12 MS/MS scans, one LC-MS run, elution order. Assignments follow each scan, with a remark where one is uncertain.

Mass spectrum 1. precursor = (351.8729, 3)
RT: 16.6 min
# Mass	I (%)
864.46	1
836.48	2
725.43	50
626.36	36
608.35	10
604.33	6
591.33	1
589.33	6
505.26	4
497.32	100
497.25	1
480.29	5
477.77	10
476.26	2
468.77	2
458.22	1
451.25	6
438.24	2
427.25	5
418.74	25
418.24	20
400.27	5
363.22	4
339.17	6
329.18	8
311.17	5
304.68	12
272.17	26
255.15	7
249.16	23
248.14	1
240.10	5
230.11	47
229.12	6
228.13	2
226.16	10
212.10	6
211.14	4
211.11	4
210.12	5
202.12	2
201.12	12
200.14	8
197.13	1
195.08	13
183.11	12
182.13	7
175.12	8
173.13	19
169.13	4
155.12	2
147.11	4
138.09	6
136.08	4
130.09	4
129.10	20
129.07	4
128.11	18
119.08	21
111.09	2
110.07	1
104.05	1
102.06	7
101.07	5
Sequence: VTQVEPKPR - high, 99%
Precursor mass error: -0.9 ppm; Intensity explained: 75%; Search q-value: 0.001; Stretches of unproven order: none
Annotation: 101.07 = immonium Q; 102.06 = immonium E; 173.13 = a2; 175.12 = y1; 183.11 = b2-H2O; 200.14 = internal QV-CO; 201.12 = b2; 202.12 = internal TQ-CO; 211.11 = internal VE-H2O; 212.10 = internal TQ-H2O; 226.16 = internal PK; 228.13 = internal QV; 229.12 = internal VE; 230.11 = internal TQ; 249.16 = y4^2+; 255.15 = y2-NH3; 272.17 = y2; 304.68 = y5-H2O^2+; 311.17 = b3-H2O; 329.18 = b3; 363.22 = y6^2+; 400.27 = y3; 418.24 = y7-H2O^2+; 418.74 = y7-NH3^2+; 427.25 = y7^2+; 458.22 = internal TQVE; 468.77 = y8-H2O^2+; 477.77 = y8^2+; 480.29 = y4-NH3; 497.32 = y4; 608.35 = y5-H2O; 626.36 = y5; 725.43 = y6

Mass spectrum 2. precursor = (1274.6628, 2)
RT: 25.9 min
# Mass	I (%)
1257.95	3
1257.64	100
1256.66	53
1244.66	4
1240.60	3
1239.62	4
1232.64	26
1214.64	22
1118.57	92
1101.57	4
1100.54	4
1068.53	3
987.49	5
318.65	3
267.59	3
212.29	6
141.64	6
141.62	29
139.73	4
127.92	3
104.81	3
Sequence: no peptide assigned

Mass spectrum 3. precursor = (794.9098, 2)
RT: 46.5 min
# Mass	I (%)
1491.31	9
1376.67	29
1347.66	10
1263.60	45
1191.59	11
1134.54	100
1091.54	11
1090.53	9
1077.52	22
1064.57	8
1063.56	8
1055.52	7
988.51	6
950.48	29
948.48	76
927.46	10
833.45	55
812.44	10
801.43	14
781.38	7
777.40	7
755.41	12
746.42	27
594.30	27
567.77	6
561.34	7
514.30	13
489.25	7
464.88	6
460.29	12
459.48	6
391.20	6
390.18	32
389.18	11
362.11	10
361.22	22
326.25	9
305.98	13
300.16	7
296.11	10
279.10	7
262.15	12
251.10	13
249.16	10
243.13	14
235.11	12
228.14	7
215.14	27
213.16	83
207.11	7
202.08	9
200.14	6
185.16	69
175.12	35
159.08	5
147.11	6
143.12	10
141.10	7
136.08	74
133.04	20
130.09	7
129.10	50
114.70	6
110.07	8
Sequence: VILEGEN[+0.9840]SSAQVVSR - high, 99%
Precursor mass error: -3.4 ppm; Intensity explained: 54%; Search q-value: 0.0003; Stretches of unproven order: V1-I2, S9-Q11
Annotation: 159.08 = internal SA; 175.12 = y1; 185.16 = a2; 200.14 = internal QV-CO; 213.16 = b2; 215.14 = internal LE-CO; 228.14 = internal QV; 243.13 = internal LE; 262.15 = y2; 300.16 = internal LEG; 326.25 = b3; 361.22 = y3; 460.29 = y4; 567.77 = y11^2+; 746.42 = y7; 833.45 = y8; 948.48 = y9; 1077.52 = y10; 1134.54 = y11; 1263.60 = y12; 1376.67 = y13

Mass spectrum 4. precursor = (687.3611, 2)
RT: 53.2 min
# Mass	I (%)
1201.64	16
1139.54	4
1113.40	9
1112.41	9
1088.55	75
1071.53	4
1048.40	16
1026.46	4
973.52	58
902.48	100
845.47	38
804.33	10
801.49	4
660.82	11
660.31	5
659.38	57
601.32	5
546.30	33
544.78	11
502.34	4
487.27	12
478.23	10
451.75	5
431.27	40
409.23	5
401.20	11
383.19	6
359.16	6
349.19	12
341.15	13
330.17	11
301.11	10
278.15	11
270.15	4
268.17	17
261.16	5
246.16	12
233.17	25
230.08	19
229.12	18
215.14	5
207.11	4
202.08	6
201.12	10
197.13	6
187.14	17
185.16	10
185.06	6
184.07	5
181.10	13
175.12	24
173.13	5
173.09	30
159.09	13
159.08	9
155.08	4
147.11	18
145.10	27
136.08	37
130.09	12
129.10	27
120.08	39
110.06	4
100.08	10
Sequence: ATIDAGWLDK[+57.0215]AR - medium, 75%
Annotation: 145.10 = a2; 155.08 = b2-H2O; 159.09 = immonium W; 173.09 = b2; 175.12 = y1; 187.14 = internal TI-CO; 197.13 = internal TI-H2O; 201.12 = internal ID-CO; 215.14 = internal TI; 229.12 = internal ID; 246.16 = y2; 268.17 = b3-H2O; 330.17 = internal TID; 383.19 = b4-H2O; 401.20 = b4; 431.27 = y3; 451.75 = y7^2+; 487.27 = y8^2+; 544.78 = y9^2+; 546.30 = y4; 601.32 = y10^2+; 659.38 = y5; 845.47 = y6; 902.48 = y7; 973.52 = y8; 1071.53 = y9-NH3; 1088.55 = y9; 1201.64 = y10

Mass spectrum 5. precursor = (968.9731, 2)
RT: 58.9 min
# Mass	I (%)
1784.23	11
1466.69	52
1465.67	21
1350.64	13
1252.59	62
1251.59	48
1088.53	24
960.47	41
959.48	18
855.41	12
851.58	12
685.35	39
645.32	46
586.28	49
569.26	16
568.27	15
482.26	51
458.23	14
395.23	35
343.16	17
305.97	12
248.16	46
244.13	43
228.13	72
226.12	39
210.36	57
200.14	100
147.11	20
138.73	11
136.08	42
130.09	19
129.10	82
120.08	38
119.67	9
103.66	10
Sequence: NLDKDVYETNVYSFTK isolated at M+1 - high, 99%
Intensity explained: 81%; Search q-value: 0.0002; Stretches of unproven order: N1-L2, T9-V11
Annotation: 120.08 = immonium F; 129.10 = y1-H2O; 130.09 = y1-NH3; 136.08 = immonium Y; 147.11 = y1; 200.14 = a2; 228.13 = b2; 244.13 = internal DK; 248.16 = y2; 343.16 = b3; 395.23 = y3; 458.23 = internal DKDV; 482.26 = y4; 568.27 = b5-H2O; 569.26 = b5-NH3; 586.28 = b5; 645.32 = y5; 685.35 = b6; 959.48 = y8; 960.47 = y8 isotope; 1088.53 = y9; 1251.59 = y10; 1252.59 = y10 isotope; 1350.64 = y11; 1465.67 = y12

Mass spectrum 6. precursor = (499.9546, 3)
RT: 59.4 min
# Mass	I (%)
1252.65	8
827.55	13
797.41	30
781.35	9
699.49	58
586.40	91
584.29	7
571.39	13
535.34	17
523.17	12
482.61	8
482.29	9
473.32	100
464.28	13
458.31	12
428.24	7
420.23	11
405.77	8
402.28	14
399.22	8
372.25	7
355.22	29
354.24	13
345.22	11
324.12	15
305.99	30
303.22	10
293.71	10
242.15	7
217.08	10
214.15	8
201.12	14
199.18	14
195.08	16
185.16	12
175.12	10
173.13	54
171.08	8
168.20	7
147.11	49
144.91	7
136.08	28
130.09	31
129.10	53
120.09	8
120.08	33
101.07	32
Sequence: NPSEELQLLAVRK isolated at M+1 - high, 99%
Intensity explained: 53%; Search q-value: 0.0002; Stretches of unproven order: N1-E4, E5-L6
Annotation: 101.07 = immonium Q; 129.10 = y1-H2O; 130.09 = y1-NH3; 147.11 = y1; 195.08 = b2-NH3; 214.15 = internal LQ-CO; 217.08 = internal SE; 242.15 = internal LQ; 293.71 = y5^2+; 303.22 = y2; 402.28 = y3; 473.32 = y4; 535.34 = y9^2+; 586.40 = y5; 699.49 = y6; 827.55 = y7

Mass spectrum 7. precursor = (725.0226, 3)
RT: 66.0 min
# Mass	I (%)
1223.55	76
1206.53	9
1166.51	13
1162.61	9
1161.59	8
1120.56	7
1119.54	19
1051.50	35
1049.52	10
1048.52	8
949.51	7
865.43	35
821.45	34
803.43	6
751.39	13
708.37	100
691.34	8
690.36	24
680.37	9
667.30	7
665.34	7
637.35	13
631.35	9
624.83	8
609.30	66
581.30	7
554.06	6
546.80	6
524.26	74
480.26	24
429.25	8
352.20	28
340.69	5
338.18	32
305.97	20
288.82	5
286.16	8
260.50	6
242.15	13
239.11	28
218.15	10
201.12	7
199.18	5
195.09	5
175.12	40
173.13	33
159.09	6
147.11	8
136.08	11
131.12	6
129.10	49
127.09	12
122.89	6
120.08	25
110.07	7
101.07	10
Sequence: THLQEVLQGN[+0.9840]GENNIWYR isolated at M+1 - fairly high, 90%
Intensity explained: 69%; Stretches of unproven order: T1-H2, G11-E12
Annotation: 101.07 = immonium Q; 110.07 = immonium H; 136.08 = immonium Y; 159.09 = immonium W; 175.12 = y1; 239.11 = b2; 242.15 = internal LQ; 338.18 = y2; 352.20 = b3; 480.26 = b4; 524.26 = y3; 609.30 = b5; 637.35 = y4; 667.30 = y11-H2O^2+; 680.37 = a6; 690.36 = b6-H2O; 691.34 = b6-NH3; 708.37 = b6; 751.39 = y5; 821.45 = b7; 865.43 = y6; 949.51 = b8; 1051.50 = y8; 1166.51 = y9; 1206.53 = y10-NH3; 1223.55 = y10

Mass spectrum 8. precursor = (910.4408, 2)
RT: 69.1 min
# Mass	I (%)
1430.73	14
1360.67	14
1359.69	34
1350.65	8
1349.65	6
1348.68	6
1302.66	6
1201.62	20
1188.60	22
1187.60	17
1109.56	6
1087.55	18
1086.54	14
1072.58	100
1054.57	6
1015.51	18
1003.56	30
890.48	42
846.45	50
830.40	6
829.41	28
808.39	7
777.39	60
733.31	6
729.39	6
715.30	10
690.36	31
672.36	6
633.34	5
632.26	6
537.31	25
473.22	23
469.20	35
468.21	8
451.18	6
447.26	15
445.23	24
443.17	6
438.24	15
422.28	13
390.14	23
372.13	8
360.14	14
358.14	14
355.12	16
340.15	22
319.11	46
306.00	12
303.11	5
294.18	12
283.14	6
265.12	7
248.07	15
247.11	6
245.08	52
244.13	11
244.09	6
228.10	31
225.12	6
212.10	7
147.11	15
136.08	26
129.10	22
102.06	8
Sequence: ENN[+0.9840]LTFEELGPNSLNK - very low, 20%; ENNLTFEELGPNSLNK isolated at M+1 - very low, 15%; EN[+0.9840]NLTFEELGPNSLNK - very low, 10%
Annotation (best match): 102.06 = a1; 129.10 = y1-H2O; 147.11 = y1; 244.09 = b2; 244.13 = y2-NH3; 729.39 = y7; 1348.68 = y12

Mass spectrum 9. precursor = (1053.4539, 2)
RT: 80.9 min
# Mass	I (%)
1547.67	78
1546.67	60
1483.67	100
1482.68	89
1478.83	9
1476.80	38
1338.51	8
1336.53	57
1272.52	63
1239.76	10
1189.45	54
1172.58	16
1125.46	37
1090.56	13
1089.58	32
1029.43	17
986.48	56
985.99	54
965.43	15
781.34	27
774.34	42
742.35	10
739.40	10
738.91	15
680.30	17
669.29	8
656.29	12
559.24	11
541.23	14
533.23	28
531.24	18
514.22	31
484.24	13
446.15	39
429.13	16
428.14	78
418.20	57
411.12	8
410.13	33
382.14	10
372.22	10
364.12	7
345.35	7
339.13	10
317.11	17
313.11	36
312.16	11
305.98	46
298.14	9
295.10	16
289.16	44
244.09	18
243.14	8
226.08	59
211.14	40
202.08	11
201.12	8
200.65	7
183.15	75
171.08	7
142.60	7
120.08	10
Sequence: ENSDLPIFC[+57.0215]TM[+15.9949]TFDEGGR isolated at M+1 - high, 99%
Intensity explained: 49%; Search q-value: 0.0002; Stretches of unproven order: E1-N2, S3-D4, T10-M11, G16-R18
Annotation: 120.08 = immonium F; 226.08 = b2-H2O; 244.09 = b2; 289.16 = y3; 313.11 = b3-H2O; 317.11 = internal NSD; 418.20 = y4; 428.14 = b4-H2O; 446.15 = b4; 531.24 = a5; 533.23 = y5; 541.23 = b5-H2O; 559.24 = b5; 656.29 = b6; 680.30 = y6; 781.34 = y7; 965.43 = y9-CH4SO; 1029.43 = y9; 1125.46 = y10-CH4SO; 1189.45 = y10; 1272.52 = y11-CH4SO; 1336.53 = y11; 1546.67 = y13; 1547.67 = y13 isotope

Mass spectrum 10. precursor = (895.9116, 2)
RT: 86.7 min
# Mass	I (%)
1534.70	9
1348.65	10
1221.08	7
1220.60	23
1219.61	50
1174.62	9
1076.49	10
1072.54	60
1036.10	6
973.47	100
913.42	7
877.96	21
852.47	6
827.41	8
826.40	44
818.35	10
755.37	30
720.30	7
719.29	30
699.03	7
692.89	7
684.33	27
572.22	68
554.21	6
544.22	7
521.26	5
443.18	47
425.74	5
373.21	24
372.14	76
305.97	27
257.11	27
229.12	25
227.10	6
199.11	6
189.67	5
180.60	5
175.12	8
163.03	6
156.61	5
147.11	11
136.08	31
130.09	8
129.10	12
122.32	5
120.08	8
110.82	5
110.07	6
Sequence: [+26.0157]-TEDAEFVFAAYGTTSR - fairly high, 90%
Precursor mass error: -4.0 ppm; Intensity explained: 73%; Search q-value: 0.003; Stretches of unproven order: T1-E2, G12-S15
Annotation: 120.08 = immonium F; 136.08 = immonium Y; 175.12 = y1; 229.12 = a2; 257.11 = b2; 372.14 = b3; 443.18 = b4; 521.26 = y5; 544.22 = a5; 554.21 = b5-H2O; 572.22 = b5; 684.33 = y6; 719.29 = b6; 755.37 = y7; 818.35 = b7; 826.40 = y8; 973.47 = y9; 1072.54 = y10; 1219.61 = y11; 1348.65 = y12; 1534.70 = y14

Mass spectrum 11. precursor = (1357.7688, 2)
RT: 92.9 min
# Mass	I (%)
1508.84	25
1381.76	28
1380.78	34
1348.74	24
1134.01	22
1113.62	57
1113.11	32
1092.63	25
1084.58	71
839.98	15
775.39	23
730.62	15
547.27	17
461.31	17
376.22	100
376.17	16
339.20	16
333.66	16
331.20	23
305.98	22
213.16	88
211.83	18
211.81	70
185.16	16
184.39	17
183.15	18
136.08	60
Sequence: IVYIPLQQHIGAPAKPIVEVGDEVK isolated at M+1 - fairly high, 90%
Intensity explained: 64%; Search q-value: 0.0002; Stretches of unproven order: I1-V2, P5-H9, G11-A12, P13-K15, P16-V18, E19-V20, G21-K25
Annotation: 136.08 = immonium Y; 185.16 = a2; 213.16 = b2; 339.20 = internal PLQ; 376.22 = b3; 547.27 = y5; 775.39 = y7; 1084.58 = y10; 1092.63 = b9; 1113.11 = y21^2+; 1113.62 = y21^2+ isotope; 1380.78 = y13; 1508.84 = y15

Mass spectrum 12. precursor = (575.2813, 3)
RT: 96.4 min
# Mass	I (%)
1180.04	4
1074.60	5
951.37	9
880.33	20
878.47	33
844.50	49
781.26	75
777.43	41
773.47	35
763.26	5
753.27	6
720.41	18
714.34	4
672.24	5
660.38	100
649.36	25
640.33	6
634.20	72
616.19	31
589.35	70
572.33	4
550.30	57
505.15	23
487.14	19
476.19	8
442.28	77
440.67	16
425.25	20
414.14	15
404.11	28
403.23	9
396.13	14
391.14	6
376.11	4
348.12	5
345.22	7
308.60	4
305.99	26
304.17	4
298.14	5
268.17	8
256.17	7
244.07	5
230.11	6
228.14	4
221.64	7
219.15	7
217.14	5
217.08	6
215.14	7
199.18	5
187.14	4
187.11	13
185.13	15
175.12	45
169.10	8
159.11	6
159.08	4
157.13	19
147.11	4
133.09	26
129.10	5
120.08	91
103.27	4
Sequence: [+26.0157]-C[+57.0215]GC[+57.0215]TEFVALAFPAVR - fairly high, 85%
Precursor mass error: -0.1 ppm; Intensity explained: 67%; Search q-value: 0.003; Stretches of unproven order: C1-G2, A13-V14
Annotation: 120.08 = immonium F; 157.13 = internal AL-CO; 169.10 = internal PA; 175.12 = y1; 185.13 = internal AL; 221.64 = y4^2+; 244.07 = b2; 256.17 = internal ALA; 268.17 = internal PAV; 345.22 = y3; 376.11 = a3; 404.11 = b3; 425.25 = y4-NH3; 442.28 = y4; 487.14 = b4-H2O; 505.15 = b4; 589.35 = y5; 616.19 = b5-H2O; 634.20 = b5; 660.38 = y6; 753.27 = a6; 763.26 = b6-H2O; 773.47 = y7; 781.26 = b6; 844.50 = y8; 880.33 = b7; 951.37 = b8

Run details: The sample analysed here came from Clostridioides difficile 630. Spore protein pellets in 8 M urea/100 mM NH4HCO3, sonicated, reduced (TCEP), alkylated (iodoacetamide), digested with Lys-C then trypsin, C18 desalted; nLC-1000 coupled to Q Exactive HF, DDA. Sample details: strain: 630; material: spores; extract: total spore proteins, urea 8 M. Cleavage enzyme: trypsin. Spectra were recorded on Q Exactive HF using HCD fragmentation.